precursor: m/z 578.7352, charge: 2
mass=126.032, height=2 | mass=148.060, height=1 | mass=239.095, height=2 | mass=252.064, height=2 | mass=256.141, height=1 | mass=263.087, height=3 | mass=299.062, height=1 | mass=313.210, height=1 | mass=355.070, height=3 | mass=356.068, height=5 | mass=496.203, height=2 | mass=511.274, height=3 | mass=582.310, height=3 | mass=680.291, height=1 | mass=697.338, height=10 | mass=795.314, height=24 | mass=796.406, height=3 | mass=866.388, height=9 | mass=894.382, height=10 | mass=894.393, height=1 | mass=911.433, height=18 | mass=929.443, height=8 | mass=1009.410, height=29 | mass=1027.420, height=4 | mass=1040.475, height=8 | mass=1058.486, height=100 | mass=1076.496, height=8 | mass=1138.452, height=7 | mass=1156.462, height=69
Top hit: RRES(+79.97)ADVDE 99%
Mods: phosphorylation on S4; Formula: C41H70N15O22P; Monoisotopic mass: 1155.4557 Da; Mass error: +0.1 ppm; Species: Exaiptasia diaphana; Observed mass: 1155.456 Da; Residues whose order the peaks leave open: E3-A5
Assigned peaks: {"148.060": "y1 +E", "263.087": "y2 +D", "313.210": "b2 +RR", "680.291": "b5 +ES(+79.97)A", "795.314": "b6 +D", "894.382": "b7 +V", "1009.410": "b8 +D", "511.274": "b4-H3PO4", "256.141": "b4-H3PO4²⁺", "582.310": "b5-H3PO4", "697.338": "b6-H3PO4", "796.406": "b7-H3PO4", "911.433": "b8-H3PO4", "496.203": "b8-H2O²⁺", "866.388": "a7", "1156.462": "parent"}

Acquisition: Species of origin: Exaiptasia diaphana. Phosphoproteomics of the sea anemone Aiptasia comparing aposymbiotic (symbiont-free) and symbiotic anemones. Sample conditions: material: whole anemones; extract: TiO2 phosphopeptide enrichment after high pH fractionation. Proteins were proteolysed with trypsin. Fragment peaks have been charge-reduced to 1+ wherever their charge could be determined.